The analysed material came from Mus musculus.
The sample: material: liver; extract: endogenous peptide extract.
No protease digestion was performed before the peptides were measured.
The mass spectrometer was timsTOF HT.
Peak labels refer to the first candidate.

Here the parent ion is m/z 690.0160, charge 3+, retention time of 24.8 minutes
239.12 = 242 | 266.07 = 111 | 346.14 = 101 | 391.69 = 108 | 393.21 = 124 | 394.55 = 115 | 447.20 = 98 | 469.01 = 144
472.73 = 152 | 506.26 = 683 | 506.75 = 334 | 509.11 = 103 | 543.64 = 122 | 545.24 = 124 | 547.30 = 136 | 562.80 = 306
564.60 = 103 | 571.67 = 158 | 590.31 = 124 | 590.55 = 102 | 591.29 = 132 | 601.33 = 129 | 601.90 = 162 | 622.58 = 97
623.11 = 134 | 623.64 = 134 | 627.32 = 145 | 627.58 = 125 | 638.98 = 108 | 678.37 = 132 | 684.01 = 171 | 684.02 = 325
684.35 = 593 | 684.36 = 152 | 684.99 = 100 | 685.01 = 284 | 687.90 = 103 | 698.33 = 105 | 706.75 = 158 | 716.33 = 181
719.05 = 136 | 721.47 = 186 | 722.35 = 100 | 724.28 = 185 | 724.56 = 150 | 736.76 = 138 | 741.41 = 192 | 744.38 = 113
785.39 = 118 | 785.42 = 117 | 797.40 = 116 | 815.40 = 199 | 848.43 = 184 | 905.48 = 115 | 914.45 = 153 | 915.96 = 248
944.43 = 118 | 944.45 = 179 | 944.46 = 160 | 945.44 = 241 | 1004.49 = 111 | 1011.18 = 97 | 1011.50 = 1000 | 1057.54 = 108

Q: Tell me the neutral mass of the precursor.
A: 2067.026 Da [(m/z − 1.00728) × 3].

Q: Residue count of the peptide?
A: 17 residues in total.

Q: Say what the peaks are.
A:
547.30,y4
684.36,y5 +H
785.42,y6 +T
393.21,y6++
914.45,y7 +E
1011.50,y8 +P
506.26,y8++
562.80,y9++ +L
627.32,y10++ +E
716.33,b6
815.40,b7 +V
944.45,b8 +E
472.73,b8++
1057.54,b9 +L
698.33,b6-H2O
797.40,b7-H2O
684.01,precursor-H2O+++
684.35,precursor-NH3+++

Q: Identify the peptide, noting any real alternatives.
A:
  HTVYQSVELPETHQMLR, secure, 99%

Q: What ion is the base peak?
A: You are looking at y8 at m/z 1011.50, which corresponds to the last 8 residues (PETHQMLR), charge 1+.